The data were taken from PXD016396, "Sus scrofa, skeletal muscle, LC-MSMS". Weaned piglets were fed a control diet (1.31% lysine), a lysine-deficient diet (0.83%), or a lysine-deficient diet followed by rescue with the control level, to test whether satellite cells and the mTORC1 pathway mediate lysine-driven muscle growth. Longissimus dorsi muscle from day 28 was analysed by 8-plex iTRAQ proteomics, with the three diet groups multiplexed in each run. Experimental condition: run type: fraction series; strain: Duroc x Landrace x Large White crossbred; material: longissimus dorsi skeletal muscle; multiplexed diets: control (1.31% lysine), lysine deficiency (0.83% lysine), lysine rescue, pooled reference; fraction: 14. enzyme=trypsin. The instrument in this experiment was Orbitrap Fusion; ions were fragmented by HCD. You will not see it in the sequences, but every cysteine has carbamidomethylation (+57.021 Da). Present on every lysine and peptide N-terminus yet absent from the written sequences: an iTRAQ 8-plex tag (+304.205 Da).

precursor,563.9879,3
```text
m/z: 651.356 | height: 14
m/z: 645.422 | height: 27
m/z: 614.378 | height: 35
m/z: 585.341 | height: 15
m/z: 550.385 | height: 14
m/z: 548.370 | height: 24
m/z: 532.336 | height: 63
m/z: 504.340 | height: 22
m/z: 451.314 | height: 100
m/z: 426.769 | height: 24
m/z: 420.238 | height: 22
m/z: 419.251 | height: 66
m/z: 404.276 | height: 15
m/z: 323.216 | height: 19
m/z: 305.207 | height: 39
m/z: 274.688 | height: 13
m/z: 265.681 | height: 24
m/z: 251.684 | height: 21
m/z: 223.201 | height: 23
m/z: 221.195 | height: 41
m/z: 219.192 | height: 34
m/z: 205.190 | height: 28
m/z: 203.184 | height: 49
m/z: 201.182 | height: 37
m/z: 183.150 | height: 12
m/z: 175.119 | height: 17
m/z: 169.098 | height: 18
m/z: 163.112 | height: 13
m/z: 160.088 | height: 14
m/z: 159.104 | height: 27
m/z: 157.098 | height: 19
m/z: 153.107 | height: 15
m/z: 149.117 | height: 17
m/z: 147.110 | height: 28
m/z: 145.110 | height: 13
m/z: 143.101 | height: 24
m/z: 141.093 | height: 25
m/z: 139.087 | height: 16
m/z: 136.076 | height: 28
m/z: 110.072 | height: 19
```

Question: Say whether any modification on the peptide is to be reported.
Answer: No modifications to list.

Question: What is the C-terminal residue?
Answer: That is lysine (K).

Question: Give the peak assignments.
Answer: y(1) at 451.31, y(2) at 614.38, b(1) at 419.25, b(2) at 532.34, b(3) at 645.42, a(2) at 504.34, imm Y at 136.08

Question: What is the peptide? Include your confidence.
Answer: {"NLLSNTEYK": "98%"}